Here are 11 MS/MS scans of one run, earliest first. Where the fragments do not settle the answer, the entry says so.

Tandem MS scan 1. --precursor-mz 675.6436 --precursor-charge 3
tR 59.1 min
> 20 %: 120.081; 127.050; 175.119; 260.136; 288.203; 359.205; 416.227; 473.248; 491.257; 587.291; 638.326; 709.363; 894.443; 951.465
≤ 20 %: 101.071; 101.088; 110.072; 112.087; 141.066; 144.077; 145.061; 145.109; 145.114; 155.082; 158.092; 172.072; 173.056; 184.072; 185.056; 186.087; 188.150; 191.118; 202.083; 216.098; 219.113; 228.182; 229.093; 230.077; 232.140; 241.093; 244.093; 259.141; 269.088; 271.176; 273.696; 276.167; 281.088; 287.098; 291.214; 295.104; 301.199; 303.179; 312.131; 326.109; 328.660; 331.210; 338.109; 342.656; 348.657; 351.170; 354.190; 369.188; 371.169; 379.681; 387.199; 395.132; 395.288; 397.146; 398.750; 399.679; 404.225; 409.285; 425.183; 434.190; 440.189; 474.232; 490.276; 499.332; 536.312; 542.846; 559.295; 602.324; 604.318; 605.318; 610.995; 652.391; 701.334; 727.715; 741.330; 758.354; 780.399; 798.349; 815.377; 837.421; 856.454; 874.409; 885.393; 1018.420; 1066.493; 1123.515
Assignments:
  175.12 y1 +R
  276.17 y2 +T
  404.23 y3 +Q
  491.26 y4 +S
  638.33 y5 +F
  709.36 y6 +A
  780.40 y7 +A
  837.42 y8 +G
  894.44 y9 +G
  951.47 y10 +G
  1066.49 y11 +N[+0.9840]
  1123.52 y12 +G
  260.14 b1 +[+144.1021]-D
  359.21 b2 +V
  416.23 b3 +G
  473.25 b4 +G
  587.29 b5 +N
  701.33 b6 +N
  758.35 b7 +G
  815.38 b8 +G
  158.09 y1-NH3
  259.14 y2-NH3
  387.20 y3-NH3
  474.23 y4-NH3
  741.33 b7-NH3
  798.35 b8-NH3
  232.14 a1
  331.21 a2
  559.30 a5
  127.05 GS-H2O internal
  144.08 GN-CO internal
  145.06 GS internal
  172.07 GN internal
  173.06 GN[+0.9840] internal
  184.07 GGS-H2O internal
  186.09 GGA internal
  191.12 AF-CO internal
  202.08 GGS internal
  216.10 SQ internal
  219.11 AF internal
  229.09 NN internal
  230.08 GN[+0.9840]G internal
  287.10 GN[+0.9840]GG internal
  101.07 immonium Q
  112.09 immonium R-NH3
  120.08 immonium F
  145.11 intact tag
Best match: [+144.1021]-DVGGNNGGSGN[+0.9840]GGGAAFSQTR 90%

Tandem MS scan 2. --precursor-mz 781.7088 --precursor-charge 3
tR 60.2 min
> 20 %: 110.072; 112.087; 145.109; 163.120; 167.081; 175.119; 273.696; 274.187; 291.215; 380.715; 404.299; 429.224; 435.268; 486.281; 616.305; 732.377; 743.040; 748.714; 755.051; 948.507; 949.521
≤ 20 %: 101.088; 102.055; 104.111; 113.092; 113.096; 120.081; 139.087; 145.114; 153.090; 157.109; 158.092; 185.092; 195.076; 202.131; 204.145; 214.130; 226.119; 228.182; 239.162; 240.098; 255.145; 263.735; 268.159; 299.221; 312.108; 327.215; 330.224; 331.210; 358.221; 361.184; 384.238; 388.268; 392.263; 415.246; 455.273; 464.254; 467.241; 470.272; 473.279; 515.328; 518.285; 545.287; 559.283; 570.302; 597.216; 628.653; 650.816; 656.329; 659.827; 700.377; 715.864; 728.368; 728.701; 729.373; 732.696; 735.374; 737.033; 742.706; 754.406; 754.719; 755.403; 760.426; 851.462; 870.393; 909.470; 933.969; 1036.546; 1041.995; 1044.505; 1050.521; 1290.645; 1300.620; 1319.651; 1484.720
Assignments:
  175.12 y1 +R
  268.16 y4^2 +GFR
  760.43 y6 +PQ
  380.72 y6^2
  361.18 b2 +[+144.1021]-SE
  467.24 b7^2
  559.28 b9^2 +PS
  616.31 b10^2 +N
  659.83 b11^2 +S
  157.11 y1-H2O
  158.09 y1-NH3
  518.29 y4-NH3
  656.33 y12-H3PO4^2
  1300.62 b11-H2O
  650.82 b11-H2O^2
  1484.72 b13-H3PO4
  204.15 a1
  748.71 parent-H3PO4^3
  102.06 immonium E
  112.09 immonium R-NH3
  120.08 immonium F
  145.11 intact tag
Best match: [+144.1021]-SEIRESSPSNSPS[+79.9663]PQGFRR picked at isotope +1 70%; [+144.1021]-SEIRESSPSNS[+79.9663]PSPQGFRR picked at isotope +1 15%
The peaks do not settle the modification site.

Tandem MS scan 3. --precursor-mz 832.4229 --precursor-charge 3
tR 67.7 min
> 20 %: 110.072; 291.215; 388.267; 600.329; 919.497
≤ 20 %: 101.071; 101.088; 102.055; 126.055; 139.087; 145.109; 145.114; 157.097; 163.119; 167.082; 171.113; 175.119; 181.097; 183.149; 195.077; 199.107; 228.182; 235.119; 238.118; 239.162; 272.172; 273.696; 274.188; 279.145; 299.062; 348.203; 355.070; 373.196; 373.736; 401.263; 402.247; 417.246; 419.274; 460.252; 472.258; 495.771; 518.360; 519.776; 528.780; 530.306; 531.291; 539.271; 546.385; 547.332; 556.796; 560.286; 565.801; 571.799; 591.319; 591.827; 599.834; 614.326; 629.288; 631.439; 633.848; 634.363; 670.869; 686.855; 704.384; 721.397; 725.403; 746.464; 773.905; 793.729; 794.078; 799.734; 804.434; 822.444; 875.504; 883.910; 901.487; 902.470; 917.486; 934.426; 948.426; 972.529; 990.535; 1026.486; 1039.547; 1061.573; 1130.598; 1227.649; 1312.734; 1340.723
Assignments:
  291.22 y1 +K[+144.1021]
  419.27 y2 +Q
  547.33 y3 +Q
  634.36 y4 +S
  721.40 y5 +S
  822.44 y6 +T
  919.50 y7 +P
  460.25 y7^2
  528.78 y8^2 +H
  633.85 y10^2 +PL
  518.36 b2 +[+144.1021]-TK[+144.1021]
  631.44 b3 +L
  746.46 b4 +D
  373.74 b4^2
  875.50 b5 +E
  990.54 b6 +D
  495.77 b6^2
  1061.57 b7 +A
  531.29 b7^2
  274.19 y1-NH3
  401.26 y2-H2O
  402.25 y2-NH3
  530.31 y3-NH3
  804.43 y6-H2O
  901.49 y7-H2O
  902.47 y7-NH3
  519.78 y8-H2O^2
  972.53 b6-H2O
  1130.60 b8-H3PO4
  565.80 b8-H3PO4^2
  1227.65 b9-H3PO4
  614.33 b9-H3PO4^2
  1340.72 b10-H3PO4
  670.87 b10-H3PO4^2
  171.11 PT-CO internal
  181.10 PT-H2O internal
  199.11 PT internal
  235.12 HP internal
  348.20 PLH internal
  629.29 PTSSQQ internal
  101.07 immonium Q
  102.06 immonium E
  110.07 immonium H
  145.11 intact tag
Best match: [+144.1021]-TK[+144.1021]LDEDAS[+79.9663]PLHPTSSQQK[+144.1021] picked at isotope +1 99%
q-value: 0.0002

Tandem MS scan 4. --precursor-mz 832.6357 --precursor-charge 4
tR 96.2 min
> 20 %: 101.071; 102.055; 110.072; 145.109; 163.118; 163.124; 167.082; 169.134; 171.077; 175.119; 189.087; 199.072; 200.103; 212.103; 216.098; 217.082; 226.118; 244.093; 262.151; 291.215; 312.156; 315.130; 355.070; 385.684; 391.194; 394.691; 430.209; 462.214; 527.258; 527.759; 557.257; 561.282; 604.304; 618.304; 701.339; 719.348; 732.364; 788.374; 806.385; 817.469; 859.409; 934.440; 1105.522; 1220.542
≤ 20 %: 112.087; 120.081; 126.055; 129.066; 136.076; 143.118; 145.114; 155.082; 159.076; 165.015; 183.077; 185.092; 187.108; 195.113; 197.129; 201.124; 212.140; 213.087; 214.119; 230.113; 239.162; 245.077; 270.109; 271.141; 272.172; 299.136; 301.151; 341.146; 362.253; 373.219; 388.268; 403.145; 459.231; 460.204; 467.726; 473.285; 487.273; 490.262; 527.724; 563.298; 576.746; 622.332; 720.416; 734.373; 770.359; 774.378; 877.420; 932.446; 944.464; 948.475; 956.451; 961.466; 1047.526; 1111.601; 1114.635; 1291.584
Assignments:
  175.12 y1 +R
  262.15 y2 +S
  391.19 y3 +E
  490.26 y4 +V
  604.30 y5 +N
  732.36 y6 +Q
  961.47 y8 +QT
  1105.52 y10 +GS
  1220.54 y11 +D
  1291.58 y12 +A
  462.21 b3 +[+144.1021]-MAD
  561.28 b4 +V
  618.30 b5 +G
  719.35 b6 +T
  806.39 b7 +S
  877.42 b8 +A
  934.44 b9 +G
  1047.53 b10 +I
  701.34 b6-H2O
  788.37 b7-H2O
  859.41 b8-H2O
  200.10 GAA internal
  214.12 AAA internal
  216.10 SAG internal
  244.09 ADG internal
  271.14 AAQ internal
  301.15 AQT internal
  315.13 ADGA internal
  403.15 SEAD internal
  101.07 immonium Q
  102.06 immonium E
  112.09 immonium R-NH3
  145.11 intact tag
Best match: [+144.1021]-MADVGTSAGISEADGAAAQTSADGSQTQNVESR picked at isotope +1 95%
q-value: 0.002

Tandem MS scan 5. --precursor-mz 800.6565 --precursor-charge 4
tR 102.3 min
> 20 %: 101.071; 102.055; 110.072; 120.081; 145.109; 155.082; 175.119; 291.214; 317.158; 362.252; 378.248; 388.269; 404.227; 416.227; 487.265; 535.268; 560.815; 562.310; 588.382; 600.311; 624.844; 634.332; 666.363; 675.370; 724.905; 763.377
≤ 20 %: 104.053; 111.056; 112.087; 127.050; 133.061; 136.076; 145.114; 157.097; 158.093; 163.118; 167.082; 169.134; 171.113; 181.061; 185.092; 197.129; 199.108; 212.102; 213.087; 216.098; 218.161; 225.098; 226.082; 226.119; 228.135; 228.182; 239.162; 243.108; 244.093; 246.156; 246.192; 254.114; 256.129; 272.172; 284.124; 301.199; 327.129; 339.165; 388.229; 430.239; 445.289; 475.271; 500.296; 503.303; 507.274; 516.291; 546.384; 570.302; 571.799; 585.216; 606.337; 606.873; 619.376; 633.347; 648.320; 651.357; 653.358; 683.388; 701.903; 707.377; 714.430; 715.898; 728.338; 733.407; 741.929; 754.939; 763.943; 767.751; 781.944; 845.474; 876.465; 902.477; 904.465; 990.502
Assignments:
  291.21 y1 +K[+144.1021]
  378.25 y2 +S
  588.38 y4 +PL
  246.16 b1 +[+144.1021]-T
  404.23 b3 +SA
  535.27 b4 +M
  634.33 b5 +V
  763.38 b6 +E
  876.47 b7 +L
  990.50 b8 +N
  763.94 y12-H3PO4^2
  218.16 a1
  507.27 a4
  606.34 a5
  226.08 GEG-H2O internal
  244.09 GEG internal
  284.12 PGE internal
  585.22 PGEGED internal
  101.07 immonium Q
  102.06 immonium E
  104.05 immonium M
  145.11 intact tag
Best match: [+144.1021]-TSAMVELNPGEGEDPSS[+79.9663]PQK[+144.1021]TSPLSK[+144.1021] picked at isotope +1 40%; [+144.1021]-TSAMVELNPGEGEDPSSPQK[+144.1021]TS[+79.9663]PLSK[+144.1021] picked at isotope +1 30%; [+144.1021]-TSAMVELNPGEGEDPS[+79.9663]SPQK[+144.1021]TSPLSK[+144.1021] picked at isotope +1 15%
The peaks do not settle the modification site.

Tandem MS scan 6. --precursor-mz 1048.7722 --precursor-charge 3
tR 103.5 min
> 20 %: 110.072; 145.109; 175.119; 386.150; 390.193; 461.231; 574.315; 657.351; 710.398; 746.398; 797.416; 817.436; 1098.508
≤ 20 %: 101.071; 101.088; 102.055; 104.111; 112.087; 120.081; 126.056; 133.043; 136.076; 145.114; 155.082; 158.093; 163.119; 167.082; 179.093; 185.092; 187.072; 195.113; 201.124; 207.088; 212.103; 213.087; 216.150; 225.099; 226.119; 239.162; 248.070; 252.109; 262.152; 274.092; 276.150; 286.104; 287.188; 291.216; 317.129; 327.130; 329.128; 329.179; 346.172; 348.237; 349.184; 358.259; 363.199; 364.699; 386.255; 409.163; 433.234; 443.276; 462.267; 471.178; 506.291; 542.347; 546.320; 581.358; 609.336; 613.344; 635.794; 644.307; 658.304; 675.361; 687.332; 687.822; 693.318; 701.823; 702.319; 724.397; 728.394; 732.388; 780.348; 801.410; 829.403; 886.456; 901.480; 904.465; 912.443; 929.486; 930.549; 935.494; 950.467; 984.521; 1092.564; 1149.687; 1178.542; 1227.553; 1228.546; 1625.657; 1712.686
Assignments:
  175.12 y1 +R
  262.15 y2 +S
  363.20 y3 +T
  462.27 y4 +V
  609.34 y5 +F
  797.42 y7 +ST
  912.44 y8 +D
  1098.51 y10 +GE
  1227.55 y11 +E
  276.15 b1 +[+144.1021]-M
  390.19 b3 +GG
  461.23 b4 +A
  574.32 b5 +I
  675.36 b6 +T
  746.40 b7 +A
  817.44 b8 +A
  904.47 b9 +S
  1178.54 b11 +C[+57.0215]N
  658.30 b12^2 +H
  701.82 b13^2 +S
  158.09 y1-NH3
  346.17 y3-NH3
  657.35 b6-H2O
  728.39 b7-H2O
  886.46 b9-H2O
  433.23 a4
  546.32 a5
  187.07 EG internal
  201.12 VT internal
  207.09 HS-H2O internal
  225.10 HS internal
  248.07 SC[+57.0215] internal
  252.11 NH internal
  102.06 immonium E
  110.07 immonium H
  112.09 immonium R-NH3
  120.08 immonium F
  133.04 immonium C(cam)
  145.11 intact tag
  702.32 b13^2 isotope
  1228.55 y11 isotope
Best match: [+144.1021]-MGGAITAASC[+57.0215]NHSS[+79.9663]SMEEGEDSTFVTSR picked at isotope +1 55%; [+144.1021]-MGGAITAASC[+57.0215]NHSSS[+79.9663]MEEGEDSTFVTSR picked at isotope +1 40%; [+144.1021]-MGGAITAASC[+57.0215]NHS[+79.9663]SSMEEGEDSTFVTSR picked at isotope +1 5%
The peaks do not settle the modification site.

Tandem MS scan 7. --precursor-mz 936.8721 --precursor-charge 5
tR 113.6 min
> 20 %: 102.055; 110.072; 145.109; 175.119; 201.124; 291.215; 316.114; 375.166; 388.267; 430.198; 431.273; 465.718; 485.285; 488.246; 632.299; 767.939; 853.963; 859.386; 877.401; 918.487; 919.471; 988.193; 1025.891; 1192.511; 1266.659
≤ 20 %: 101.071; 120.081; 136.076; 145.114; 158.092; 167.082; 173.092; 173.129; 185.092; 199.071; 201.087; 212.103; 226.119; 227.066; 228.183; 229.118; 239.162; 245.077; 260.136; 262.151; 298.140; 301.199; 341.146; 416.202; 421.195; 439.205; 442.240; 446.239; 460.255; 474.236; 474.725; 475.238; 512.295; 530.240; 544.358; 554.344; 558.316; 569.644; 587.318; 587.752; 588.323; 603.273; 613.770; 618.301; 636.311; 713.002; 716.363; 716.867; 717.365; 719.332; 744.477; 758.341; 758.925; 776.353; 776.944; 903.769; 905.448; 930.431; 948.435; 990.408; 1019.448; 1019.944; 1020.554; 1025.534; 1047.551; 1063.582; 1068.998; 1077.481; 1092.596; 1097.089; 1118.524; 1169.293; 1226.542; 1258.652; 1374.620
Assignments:
  291.22 y1 +K[+144.1021]
  388.27 y2 +P
  260.14 b1 +[+144.1021]-D
  460.26 b3 +LS
  632.30 b5 +GD
  719.33 b6 +S
  776.35 b7 +G
  877.40 b8 +T
  948.44 b9 +A
  1077.48 b10 +E
  1192.51 b11 +D
  554.34 y4-H3PO4
  767.94 y11-H3PO4^2
  853.96 y13-H3PO4^2
  1266.66 y21-H3PO4^2
  442.24 b3-H2O
  758.34 b7-H2O
  859.39 b8-H2O
  930.43 b9-H2O
  1374.62 b13-H2O
  316.11 AED internal
  341.15 PQD internal
  431.27 SAK[+144.1021] internal
  544.36 LSAK[+144.1021] internal
  101.07 immonium Q
  102.06 immonium E
  110.07 immonium H
  145.11 intact tag
Best match: [+144.1021]-DLSGDSGTAEDLSLLSAK[+144.1021]PQDVGTLDGDQRHEAK[+144.1021]SPS[+79.9663]PK[+144.1021] picked at isotope +2 80%; [+144.1021]-DLSGDSGTAEDLSLLSAK[+144.1021]PQDVGTLDGDQRHEAK[+144.1021]S[+79.9663]PSPK[+144.1021] picked at isotope +2 10%
The peaks do not settle the modification site.

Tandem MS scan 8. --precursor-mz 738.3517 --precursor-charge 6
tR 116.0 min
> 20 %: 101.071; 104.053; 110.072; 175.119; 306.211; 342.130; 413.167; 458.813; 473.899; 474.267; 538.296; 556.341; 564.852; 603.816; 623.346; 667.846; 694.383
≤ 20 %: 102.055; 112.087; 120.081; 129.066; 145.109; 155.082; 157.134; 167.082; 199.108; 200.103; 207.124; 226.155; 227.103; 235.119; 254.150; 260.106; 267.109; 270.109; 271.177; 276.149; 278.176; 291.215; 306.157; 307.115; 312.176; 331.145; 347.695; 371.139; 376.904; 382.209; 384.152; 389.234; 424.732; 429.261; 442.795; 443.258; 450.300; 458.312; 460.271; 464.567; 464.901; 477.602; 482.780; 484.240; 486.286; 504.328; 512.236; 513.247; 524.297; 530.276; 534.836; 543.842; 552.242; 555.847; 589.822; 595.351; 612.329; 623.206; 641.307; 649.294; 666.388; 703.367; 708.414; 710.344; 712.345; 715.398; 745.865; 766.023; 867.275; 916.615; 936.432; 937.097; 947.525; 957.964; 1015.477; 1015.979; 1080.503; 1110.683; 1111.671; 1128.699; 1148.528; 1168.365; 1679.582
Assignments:
  175.12 y1 +R
  916.62 y6
  458.81 y6^2
  306.21 y6^3
  1128.70 y8 +PD
  564.85 y8^2
  376.90 y8^3
  715.40 y11^2 +GED
  276.15 b1 +[+144.1021]-M
  389.23 b2 +L
  486.29 b3 +P
  623.35 b4 +H
  312.18 b4^2
  694.38 b5 +A
  347.70 b5^2
  424.73 b7^2 +PG
  947.53 b8 +V
  474.27 b8^2
  538.30 b9^2 +Q
  603.82 b10^2 +M
  667.85 b11^2 +Q
  703.37 b12^2 +A
  271.18 y2-NH3
  450.30 y6-NH3^2
  1110.68 y8-H2O
  1111.67 y8-NH3
  555.85 y8-H2O^2
  556.34 y8-NH3^2
  957.96 y16-H3PO4^2
  1015.48 y17-H3PO4^2
  1148.53 y19-H3PO4^2
  595.35 a4
  666.39 a5
  155.08 PG internal
  199.11 PE-CO internal
  200.10 QA internal
  207.12 PH-CO internal
  227.10 PE internal
  235.12 PH internal
  254.15 PGV internal
  260.11 QM internal
  267.11 HE internal
  306.16 PHA internal
  331.15 MQA internal
  342.13 PED internal
  382.21 PGVQ internal
  413.17 PEDA internal
  512.24 PEDAV internal
  513.25 PGVQM internal
  641.31 PGVQMQ internal
  649.29 PEDAVH internal
  101.07 immonium Q
  102.06 immonium E
  104.05 immonium M
  110.07 immonium H
  112.09 immonium R-NH3
  145.11 intact tag
  1015.98 y17-H3PO4^2 isotope
Best match: [+144.1021]-MLPHAPGVQMQAIPEDAVHEDS[+79.9663]GDEDGEDPDK[+144.1021]RISIR picked at isotope +2 99%
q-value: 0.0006

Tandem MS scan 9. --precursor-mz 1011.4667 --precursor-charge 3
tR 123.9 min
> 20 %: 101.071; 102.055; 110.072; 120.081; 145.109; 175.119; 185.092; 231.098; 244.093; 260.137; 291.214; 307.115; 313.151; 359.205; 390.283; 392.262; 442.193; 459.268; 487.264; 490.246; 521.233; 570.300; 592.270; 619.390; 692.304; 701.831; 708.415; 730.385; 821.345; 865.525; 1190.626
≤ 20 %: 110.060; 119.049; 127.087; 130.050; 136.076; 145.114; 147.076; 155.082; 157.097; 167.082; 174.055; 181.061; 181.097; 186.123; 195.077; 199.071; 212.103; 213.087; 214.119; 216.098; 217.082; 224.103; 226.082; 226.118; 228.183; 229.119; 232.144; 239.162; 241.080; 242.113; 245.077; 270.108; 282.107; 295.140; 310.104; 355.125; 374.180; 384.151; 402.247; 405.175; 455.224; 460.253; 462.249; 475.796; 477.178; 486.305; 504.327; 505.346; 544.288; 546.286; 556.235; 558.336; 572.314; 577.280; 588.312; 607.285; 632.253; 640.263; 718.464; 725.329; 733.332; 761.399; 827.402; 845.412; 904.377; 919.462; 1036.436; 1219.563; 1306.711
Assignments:
  291.21 y1 +K[+144.1021]
  392.26 y2 +T
  505.35 y3 +I
  619.39 y4 +N
  718.46 y5 +V
  865.53 y6 +F
  1306.71 y10
  260.14 b1 +[+144.1021]-D
  359.21 b2 +V
  490.25 b3 +M
  577.28 b4 +S
  692.30 b5 +D
  821.35 b6 +E
  1036.44 b8 +TN
  1219.56 y20-NH3^2
  904.38 b7-H2O
  232.14 a1
  462.25 a3
  295.14 PSQ-H2O internal
  313.15 PSQ internal
  405.18 QEF internal
  442.19 PSQE internal
  101.07 immonium Q
  102.06 immonium E
  120.08 immonium F
  145.11 intact tag
Best match: [+144.1021]-DVMSDETNNEETESPSQEFVNITK[+144.1021] picked at isotope +1 90%; [+144.1021]-DVMSDETNN[+0.9840]EETESPSQEFVNITK[+144.1021] 5%
The 1 Da shift has two readings: isotope or deamidation.
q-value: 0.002

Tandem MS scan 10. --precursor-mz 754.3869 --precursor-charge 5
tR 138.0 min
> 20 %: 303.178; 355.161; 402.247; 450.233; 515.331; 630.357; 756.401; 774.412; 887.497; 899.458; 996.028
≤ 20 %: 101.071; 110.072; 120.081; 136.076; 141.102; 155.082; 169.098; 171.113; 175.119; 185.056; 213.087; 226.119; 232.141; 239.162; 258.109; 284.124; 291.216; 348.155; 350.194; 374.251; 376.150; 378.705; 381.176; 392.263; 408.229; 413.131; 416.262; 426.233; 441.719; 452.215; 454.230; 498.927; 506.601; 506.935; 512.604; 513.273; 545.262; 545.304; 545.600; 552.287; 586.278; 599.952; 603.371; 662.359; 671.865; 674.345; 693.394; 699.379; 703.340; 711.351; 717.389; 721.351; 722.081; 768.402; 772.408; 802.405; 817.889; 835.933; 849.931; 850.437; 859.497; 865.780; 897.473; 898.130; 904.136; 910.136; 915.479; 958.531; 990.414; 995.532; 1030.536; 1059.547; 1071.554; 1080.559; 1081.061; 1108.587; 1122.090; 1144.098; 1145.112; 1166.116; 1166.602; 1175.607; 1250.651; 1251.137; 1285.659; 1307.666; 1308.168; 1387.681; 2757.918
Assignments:
  175.12 y1 +R
  416.26 y3 +LQ
  545.30 y4 +E
  674.35 y5 +E
  802.41 y6 +Q
  899.46 y7 +P
  450.23 y7^2
  1175.61 y9 +YI
  1387.68 y11 +PD
  897.47 y14^2 +RLH
  995.53 y16^2 +PV
  232.14 b1 +[+144.1021]-S
  303.18 b2 +A
  402.25 b3 +V
  515.33 b4 +L
  630.36 b5 +D
  717.39 b6 +S
  774.41 b7 +G
  887.50 b8 +L
  958.53 b9 +A
  441.72 y7-NH3^2
  1080.56 y18-H3PO4^2
  699.38 b6-H2O
  756.40 b7-H2O
  374.25 a3
  859.50 a8
  141.10 AP-CO internal
  155.08 PG internal
  169.10 AP internal
  171.11 AV internal
  213.09 PD internal
  226.12 PQ internal
  258.11 QE internal
  284.12 PGE internal
  355.16 PQE internal
  376.15 PDY internal
  381.18 PPGE internal
  452.22 PPGEA internal
  454.23 PGEAV internal
  603.37 PVRLH internal
  101.07 immonium Q
  110.07 immonium H
  136.08 immonium Y
  996.03 y16^2 isotope
  1081.06 y18-H3PO4^2 isotope
Best match: [+144.1021]-SAVLDSGLAPPGEAVTS[+79.9663]PVRLHPDYIPQEELQR picked at isotope +2 90%; [+144.1021]-SAVLDSGLAPPGEAVT[+79.9663]SPVRLHPDYIPQEELQR picked at isotope +2 10%
The peaks do not settle the modification site.

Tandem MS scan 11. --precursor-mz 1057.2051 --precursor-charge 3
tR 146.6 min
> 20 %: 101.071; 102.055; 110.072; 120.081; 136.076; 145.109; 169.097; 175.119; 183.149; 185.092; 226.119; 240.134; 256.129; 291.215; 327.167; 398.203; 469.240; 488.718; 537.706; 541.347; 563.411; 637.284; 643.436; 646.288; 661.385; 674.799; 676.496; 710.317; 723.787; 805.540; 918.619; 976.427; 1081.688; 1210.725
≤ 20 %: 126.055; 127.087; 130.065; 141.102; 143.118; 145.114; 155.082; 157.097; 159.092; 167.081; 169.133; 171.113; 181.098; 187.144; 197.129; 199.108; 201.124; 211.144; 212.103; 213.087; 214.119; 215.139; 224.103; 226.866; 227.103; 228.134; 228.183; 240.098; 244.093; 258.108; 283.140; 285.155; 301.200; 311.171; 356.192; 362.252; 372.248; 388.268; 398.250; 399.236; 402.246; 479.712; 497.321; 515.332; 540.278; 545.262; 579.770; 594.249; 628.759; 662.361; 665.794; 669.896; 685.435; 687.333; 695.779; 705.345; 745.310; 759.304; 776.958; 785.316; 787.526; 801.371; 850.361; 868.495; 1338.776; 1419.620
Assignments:
  291.22 y1 +K[+144.1021]
  563.41 y2 +K[+144.1021]
  676.50 y3 +L
  805.54 y4 +E
  918.62 y5 +L
  1081.69 y6 +Y
  541.35 y6^2
  1210.73 y7 +E
  1338.78 y8 +Q
  669.90 y8^2
  776.96 y10^2 +TL
  372.25 b2 +[+144.1021]-AR
  785.32 b5 +S[+79.9663]MD
  537.71 b8^2 +SSD
  594.25 b9^2 +L
  723.79 b12^2 +SDG
  759.30 b13^2 +A
  787.53 y4-H2O
  661.39 y8-NH3^2
  687.33 b5-H3PO4
  976.43 b8-H3PO4
  488.72 b8-H3PO4^2
  545.26 b9-H3PO4^2
  628.76 b10-H2O^2
  646.29 b11-H3PO4^2
  674.80 b12-H3PO4^2
  1419.62 b13-H3PO4
  710.32 b13-H3PO4^2
  850.36 b15-H2O^2
  228.13 GAV internal
  244.09 DGA internal
  497.32 ELK[+144.1021]-H2O internal
  515.33 ELK[+144.1021] internal
  101.07 immonium Q
  102.06 immonium E
  136.08 immonium Y
  145.11 intact tag
Best match: [+144.1021]-ARS[+79.9663]MDSSDLSDGAVTLQEYLELK[+144.1021]K[+144.1021] picked at isotope +1 45%; [+144.1021]-ARSMDS[+79.9663]SDLSDGAVTLQEYLELK[+144.1021]K[+144.1021] picked at isotope +1 30%; [+144.1021]-ARSMDSS[+79.9663]DLSDGAVTLQEYLELK[+144.1021]K[+144.1021] picked at isotope +1 25%
The peaks do not settle the modification site.

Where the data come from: Source organism: Mus musculus. Sample details: material: primary astrocytes; extract: singly phosphorylated peptides; fraction: 2. Proteolysis was carried out with trypsin. For these measurements the instrument was Q Exactive.